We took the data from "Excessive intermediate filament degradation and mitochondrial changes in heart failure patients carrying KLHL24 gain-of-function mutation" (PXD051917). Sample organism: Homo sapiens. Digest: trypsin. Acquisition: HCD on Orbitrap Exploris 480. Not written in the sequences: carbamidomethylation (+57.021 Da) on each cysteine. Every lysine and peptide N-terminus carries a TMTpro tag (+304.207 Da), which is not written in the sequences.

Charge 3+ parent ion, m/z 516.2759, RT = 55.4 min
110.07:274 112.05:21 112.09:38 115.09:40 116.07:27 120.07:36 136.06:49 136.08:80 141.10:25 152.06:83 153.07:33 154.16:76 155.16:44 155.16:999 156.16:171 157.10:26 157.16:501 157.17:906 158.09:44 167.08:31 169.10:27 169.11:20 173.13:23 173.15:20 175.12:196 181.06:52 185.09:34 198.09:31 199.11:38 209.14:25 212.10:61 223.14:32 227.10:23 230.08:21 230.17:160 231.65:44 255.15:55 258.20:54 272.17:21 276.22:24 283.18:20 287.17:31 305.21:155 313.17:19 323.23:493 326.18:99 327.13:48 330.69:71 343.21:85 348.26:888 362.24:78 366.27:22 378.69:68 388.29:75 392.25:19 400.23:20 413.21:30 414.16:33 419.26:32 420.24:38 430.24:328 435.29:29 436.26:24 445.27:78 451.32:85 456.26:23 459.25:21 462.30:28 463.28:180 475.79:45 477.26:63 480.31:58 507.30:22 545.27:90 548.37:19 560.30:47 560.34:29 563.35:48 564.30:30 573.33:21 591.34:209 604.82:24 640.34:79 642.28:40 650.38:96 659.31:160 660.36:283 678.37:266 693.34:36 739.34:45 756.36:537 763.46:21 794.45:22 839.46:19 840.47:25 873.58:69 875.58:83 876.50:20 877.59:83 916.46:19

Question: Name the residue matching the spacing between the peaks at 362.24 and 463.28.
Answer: The peaks are 101.04 apart, matching threonine (T) with residue mass 101.05.

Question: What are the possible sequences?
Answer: GTQSIPNDSPAR (prob. 0.98)

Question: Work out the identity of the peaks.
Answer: Imm-R-17 112.09; y1-17 158.09; y1 175.12; cleaved tag 305.21; y3-17 326.18; int PND 327.13; y3 343.21; b1 362.24; y7^2 378.69; y4-17 413.21; int PNDS 414.16; y4 430.24; a2 435.29; b2-18 445.27; b2 463.28; y5 545.27; a3 563.35; b3-18 573.33; b3 591.34; y6-17 642.28; a4 650.38; y6 659.31; b4-18 660.36; b4 678.37; y7-17 739.34; y7 756.36